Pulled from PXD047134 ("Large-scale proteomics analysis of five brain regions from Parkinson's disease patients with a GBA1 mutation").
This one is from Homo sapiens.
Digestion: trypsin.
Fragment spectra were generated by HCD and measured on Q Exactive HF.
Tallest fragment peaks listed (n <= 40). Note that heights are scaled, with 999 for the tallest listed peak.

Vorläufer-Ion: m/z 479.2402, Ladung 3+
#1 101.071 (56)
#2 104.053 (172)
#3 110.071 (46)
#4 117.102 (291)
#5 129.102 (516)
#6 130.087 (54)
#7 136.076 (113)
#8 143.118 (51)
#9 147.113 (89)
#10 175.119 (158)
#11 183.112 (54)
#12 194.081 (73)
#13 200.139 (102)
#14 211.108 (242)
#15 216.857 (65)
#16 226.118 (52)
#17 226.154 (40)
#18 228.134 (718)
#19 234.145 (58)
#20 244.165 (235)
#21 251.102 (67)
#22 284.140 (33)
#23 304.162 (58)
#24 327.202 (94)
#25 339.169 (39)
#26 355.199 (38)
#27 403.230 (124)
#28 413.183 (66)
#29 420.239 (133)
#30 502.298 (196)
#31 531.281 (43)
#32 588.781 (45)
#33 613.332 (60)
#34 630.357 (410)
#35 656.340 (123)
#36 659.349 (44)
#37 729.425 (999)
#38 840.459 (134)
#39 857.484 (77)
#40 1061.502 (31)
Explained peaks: {"147.113": "y1 +K", "244.165": "y2 +P", "656.340": "y5 +PWE", "588.781": "y9++", "129.102": "y1-H2O", "130.087": "y1-NH3", "226.154": "y2-H2O", "355.199": "y3-H2O", "104.053": "M immonium", "136.076": "Y immonium"}
Candidates:
#1 MKN[+0.9840]YNKPWEPK (prob. 0.75)
#2 MKNYN[+0.9840]KPWEPK (prob. 0.20)
Source protein: ATP synthase F(0) complex subunit 8 (MT-ATP8, P03928)
Species: Homo sapiens
Precursor neutral mass: 1434.699 Da